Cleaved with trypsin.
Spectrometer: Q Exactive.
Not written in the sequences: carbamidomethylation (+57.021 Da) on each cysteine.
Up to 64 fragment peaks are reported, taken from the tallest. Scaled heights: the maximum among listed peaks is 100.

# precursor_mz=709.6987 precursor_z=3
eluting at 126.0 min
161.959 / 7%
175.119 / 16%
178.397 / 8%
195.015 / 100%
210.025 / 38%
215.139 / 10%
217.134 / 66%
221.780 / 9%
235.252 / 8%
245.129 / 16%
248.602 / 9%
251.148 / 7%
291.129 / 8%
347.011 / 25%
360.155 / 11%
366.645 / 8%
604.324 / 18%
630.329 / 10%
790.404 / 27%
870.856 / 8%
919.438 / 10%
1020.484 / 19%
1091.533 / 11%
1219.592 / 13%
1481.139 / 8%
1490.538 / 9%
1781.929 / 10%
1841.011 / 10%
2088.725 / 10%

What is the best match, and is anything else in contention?
PFDGLKHLQATEWMQAVR (99%)

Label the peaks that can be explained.
m/z 175.119: y1
m/z 217.134: a2
m/z 245.129: b2
m/z 360.155: b3
m/z 604.324: y5
m/z 790.404: y6
m/z 919.438: y7
m/z 1020.484: y8
m/z 1091.533: y9
m/z 1219.592: y10